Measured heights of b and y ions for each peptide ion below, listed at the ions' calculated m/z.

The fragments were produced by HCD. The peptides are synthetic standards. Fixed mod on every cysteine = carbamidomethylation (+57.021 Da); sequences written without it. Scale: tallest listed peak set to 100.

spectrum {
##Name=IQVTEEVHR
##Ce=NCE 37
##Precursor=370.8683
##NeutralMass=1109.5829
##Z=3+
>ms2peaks
156.593[8] (y2^2) | 175.119[100] (y1) | 206.127[3] (y3^2) | 242.150[17] (b2) | 312.178[45] (y2) |
385.693[5] (y6^2) | 411.246[46] (y3) | 540.289[60] (y4) | 669.331[47] (y5) | 770.379[65] (y6) |
869.448[5] (y7)
}

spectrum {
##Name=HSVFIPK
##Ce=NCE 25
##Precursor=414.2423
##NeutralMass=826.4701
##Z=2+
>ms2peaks
147.113[9] (y1) | 225.098[17] (b2) | 244.166[100] (y2) | 324.167[8] (b3) | 357.250[3] (y3) |
471.235[40] (b4) | 504.318[3] (y4) | 584.319[61] (b5) | 603.386[8] (y5) | 681.372[2] (b6) |
690.419[22] (y6)
}

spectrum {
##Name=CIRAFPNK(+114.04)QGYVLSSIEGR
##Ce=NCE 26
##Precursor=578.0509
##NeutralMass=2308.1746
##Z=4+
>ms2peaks
175.119[3] (y1) | 232.140[8] (y2) | 237.637[3] (y4^2) | 274.122[2] (b2) | 281.153[2] (y5^2) |
324.668[6] (b5^2) | 361.183[25] (y3) | 381.211[4] (y7^2) | 430.223[5] (b3) | 474.267[17] (y4) |
483.907[2] (b11^3) | 501.260[4] (b4) | 516.930[2] (b12^3) | 551.285[3] (b8^2) | 561.299[31] (y5) |
615.314[3] (b9^2) | 648.331[100] (y6) | 650.340[5] (b16^3) | 693.354[7] (b17^3) | 725.356[13] (b11^2) |
745.381[4] (b6) | 761.415[24] (y7) | 774.891[32] (b12^2) | 831.433[10] (y14^2) | 859.424[8] (b7) |
918.465[3] (b15^2) | 1101.562[2] (b8)
}

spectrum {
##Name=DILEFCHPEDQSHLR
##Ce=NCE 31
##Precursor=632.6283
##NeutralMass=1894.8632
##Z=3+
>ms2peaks
175.119[9] (y1) | 229.118[34] (b2) | 288.203[1] (y2) | 342.202[6] (b3) | 425.262[2] (y3) |
471.245[2] (b4) | 491.241[10] (y8^2) | 512.294[3] (y4) | 559.771[20] (y9^2) | 618.313[3] (b5) |
639.786[16] (y10^2) | 640.353[9] (y5) | 713.320[41] (y11^2) | 755.379[6] (y6) | 777.841[50] (y12^2) |
778.344[29] (b6) | 834.383[100] (y13^2) | 884.422[3] (y7) | 981.475[73] (y8) | 1118.534[8] (y9) |
1278.564[2] (y10)
}

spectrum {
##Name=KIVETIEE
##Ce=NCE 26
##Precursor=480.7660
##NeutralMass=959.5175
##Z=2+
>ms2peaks
148.060[100] (y1) | 242.186[3] (b2) | 277.103[31] (y2) | 341.255[13] (b3) | 470.297[10] (b4) |
571.345[49] (b5) | 684.429[95] (b6) | 813.472[65] (b7)
}

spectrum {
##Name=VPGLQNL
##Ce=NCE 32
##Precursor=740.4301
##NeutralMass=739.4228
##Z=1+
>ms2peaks
132.102[6] (y1) | 197.128[13] (b2) | 246.145[5] (y2) | 254.150[21] (b3) | 367.234[22] (b4) |
374.203[18] (y3) | 495.293[33] (b5) | 544.309[5] (y5) | 609.336[20] (b6) | 641.362[100] (y6)
}

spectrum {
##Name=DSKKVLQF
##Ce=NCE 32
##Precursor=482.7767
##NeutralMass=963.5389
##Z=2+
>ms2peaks
166.086[100] (y1) | 203.066[22] (b2) | 294.145[24] (y2) | 331.161[9] (b3) | 336.208[14] (b6^2) |
381.747[11] (y6^2) | 400.237[17] (b7^2) | 407.229[5] (y3) | 425.263[53] (y7^2) | 459.256[14] (b4) |
558.325[22] (b5) | 634.392[14] (y5) | 671.409[19] (b6) | 762.487[9] (y6) | 799.467[9] (b7) |
849.519[1] (y7)
}

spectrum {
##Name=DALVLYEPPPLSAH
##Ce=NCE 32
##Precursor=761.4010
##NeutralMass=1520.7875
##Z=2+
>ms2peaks
156.077[6] (y1) | 187.071[13] (b2) | 227.114[2] (y2) | 300.155[62] (b3) | 314.146[4] (y3) |
359.698[4] (y7^2) | 399.224[33] (b4) | 512.308[9] (b5) | 524.283[9] (y5) | 562.293[2] (y10^2) |
621.336[21] (y6) | 675.371[2] (b6) | 718.388[100] (y7) | 847.431[4] (y8) | 1010.494[7] (y9) |
1123.578[8] (y10)
}

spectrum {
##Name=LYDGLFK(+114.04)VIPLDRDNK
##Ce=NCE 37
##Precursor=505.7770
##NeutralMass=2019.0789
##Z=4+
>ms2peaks
147.113[5] (y1) | 261.156[15] (y2) | 266.646[2] (y4^2) | 277.155[4] (b2) | 392.182[2] (b3) |
429.227[40] (y7^2) | 449.203[6] (b4) | 485.769[3] (y8^2) | 486.940[2] (y11^3) | 532.284[7] (y4) |
535.304[2] (y9^2) | 647.311[12] (y5) | 656.373[3] (y10^2) | 729.907[3] (y11^2) | 760.395[14] (y6) |
857.448[100] (y7) | 937.494[4] (b15^2) | 970.532[13] (y8) | 1069.600[9] (y9)
}